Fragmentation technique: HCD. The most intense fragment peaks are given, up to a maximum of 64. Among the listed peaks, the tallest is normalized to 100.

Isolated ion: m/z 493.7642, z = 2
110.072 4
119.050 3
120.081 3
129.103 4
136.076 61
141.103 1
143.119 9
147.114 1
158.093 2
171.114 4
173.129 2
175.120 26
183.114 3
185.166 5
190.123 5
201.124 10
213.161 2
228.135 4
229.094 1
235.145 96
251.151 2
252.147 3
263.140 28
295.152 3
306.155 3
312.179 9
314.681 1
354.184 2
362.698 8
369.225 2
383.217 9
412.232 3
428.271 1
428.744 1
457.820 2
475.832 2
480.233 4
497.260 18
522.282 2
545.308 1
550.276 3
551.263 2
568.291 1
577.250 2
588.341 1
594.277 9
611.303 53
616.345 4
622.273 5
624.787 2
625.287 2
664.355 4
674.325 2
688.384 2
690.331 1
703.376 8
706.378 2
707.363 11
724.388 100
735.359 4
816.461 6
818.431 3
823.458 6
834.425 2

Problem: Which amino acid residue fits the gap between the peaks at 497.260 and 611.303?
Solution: The residue mass of asparagine (N) is 114.043, which matches the gap of 114.043.

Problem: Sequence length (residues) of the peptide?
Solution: The peptide is 8 residues long.

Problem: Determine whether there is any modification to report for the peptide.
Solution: No reportable modification.

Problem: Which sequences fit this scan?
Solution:
1. YVINNAHR (0.99)

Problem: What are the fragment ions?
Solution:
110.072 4 immonium H
119.050 3 unknown
120.081 3 unknown
129.103 4 unknown
136.076 61 immonium Y
141.103 1 unknown
143.119 9 unknown
147.114 1 unknown
158.093 2 y1-17
171.114 4 unknown
173.129 2 unknown
175.120 26 y1
183.114 3 unknown
185.166 5 internal VI-28
190.123 5 unknown
201.124 10 unknown
213.161 2 internal VI
228.135 4 internal IN
229.094 1 internal NN
235.145 96 a2
251.151 2 unknown
252.147 3 unknown
263.140 28 b2
295.152 3 y2-17
306.155 3 y5(2+)
312.179 9 y2
314.681 1 unknown
354.184 2 y6-17(2+)
362.698 8 y6(2+)
369.225 2 unknown
383.217 9 y3
412.232 3 y7(2+)
428.271 1 unknown
428.744 1 unknown
457.820 2 unknown
475.832 2 unknown
480.233 4 y4-17
497.260 18 y4
522.282 2 unknown
545.308 1 unknown
550.276 3 unknown
551.263 2 unknown
568.291 1 unknown
577.250 2 unknown
588.341 1 unknown
594.277 9 y5-17
611.303 53 y5
616.345 4 unknown
622.273 5 unknown
624.787 2 unknown
625.287 2 unknown
664.355 4 unknown
674.325 2 unknown
688.384 2 unknown
690.331 1 unknown
703.376 8 unknown
706.378 2 unknown
707.363 11 y6-17
724.388 100 y6
735.359 4 unknown
816.461 6 unknown
818.431 3 unknown
823.458 6 y7
834.425 2 unknown

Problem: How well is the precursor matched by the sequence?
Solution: The m/z should be 493.7620 in theory, so the error is +4.5 ppm.